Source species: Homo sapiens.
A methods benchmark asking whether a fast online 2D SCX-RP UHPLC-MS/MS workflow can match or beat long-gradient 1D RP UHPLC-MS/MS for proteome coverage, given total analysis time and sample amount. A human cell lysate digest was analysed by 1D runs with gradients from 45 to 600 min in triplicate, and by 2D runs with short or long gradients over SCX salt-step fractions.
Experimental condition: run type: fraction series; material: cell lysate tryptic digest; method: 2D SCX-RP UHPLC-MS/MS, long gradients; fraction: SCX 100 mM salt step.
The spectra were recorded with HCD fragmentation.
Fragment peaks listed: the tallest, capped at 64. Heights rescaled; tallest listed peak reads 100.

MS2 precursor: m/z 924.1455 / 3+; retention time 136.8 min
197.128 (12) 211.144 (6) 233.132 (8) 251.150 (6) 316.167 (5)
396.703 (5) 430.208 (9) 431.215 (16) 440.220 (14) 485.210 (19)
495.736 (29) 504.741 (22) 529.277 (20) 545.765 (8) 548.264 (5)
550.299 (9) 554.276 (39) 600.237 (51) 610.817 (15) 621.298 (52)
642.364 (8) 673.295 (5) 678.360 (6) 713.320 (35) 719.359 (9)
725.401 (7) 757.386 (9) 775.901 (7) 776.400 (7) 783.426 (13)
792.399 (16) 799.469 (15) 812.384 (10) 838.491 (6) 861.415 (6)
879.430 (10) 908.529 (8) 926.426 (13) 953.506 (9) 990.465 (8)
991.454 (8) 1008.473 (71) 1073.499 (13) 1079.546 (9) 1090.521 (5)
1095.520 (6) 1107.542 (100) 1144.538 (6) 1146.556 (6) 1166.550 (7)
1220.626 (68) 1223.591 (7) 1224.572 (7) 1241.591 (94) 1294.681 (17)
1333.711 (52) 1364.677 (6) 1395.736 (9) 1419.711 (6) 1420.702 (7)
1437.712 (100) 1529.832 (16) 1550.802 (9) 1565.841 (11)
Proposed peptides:
- HIADLAGNSEVILPVPAFNVIN[Deamidated]GGSHAG (prob. 99%)
Modified residues: deamidation on N22; Chemical formula: C123H192N34O39; Calculated mass: 2769.4086 Da; Precursor error: +2.2 ppm; Matched intensity: 88%; Bond coverage: 17 of 27; Source protein: Alpha-enolase (ENO1, P06733); Protein's organism: Homo sapiens; Neutral mass: 2769.415 Da; Order not shown by the fragments: H1-I2, A3-L5, A6-G7, P14-V15, G23-G28
Annotation:
485.210  y6
600.237  y7 +N[Deamidated]
713.320  y8 +I
812.384  y9 +V
926.426  y10 +N
1073.499  y11 +F
1144.538  y12 +A
1241.591  y13 +P
621.298  y13++
1437.712  y15 +PV
719.359  y15++
1550.802  y16 +L
775.901  y16++
251.150  b2 +HI
550.299  b5 +ADL
678.360  b7 +AG
792.399  b8 +N
396.703  b8++
879.430  b9 +S
440.220  b9++
1008.473  b10 +E
504.741  b10++
1107.542  b11 +V
554.276  b11++
1220.626  b12 +I
610.817  b12++
1333.711  b13 +L
1529.832  b15 +PV
1223.591  y13-H2O
1224.572  y13-NH3
1419.711  y15-H2O
861.415  b9-H2O
431.215  b9-H2O++
990.465  b10-H2O
991.454  b10-NH3
495.736  b10-H2O++
1090.521  b11-NH3
545.765  b11-NH3++
1079.546  a11
197.128  internal-PV
211.144  internal-LP
316.167  internal-PAF
430.208  internal-PAFN
529.277  internal-PAFNV
642.364  internal-PAFNVI
776.400  y16++ 13C
1420.702  y15-H2O 13C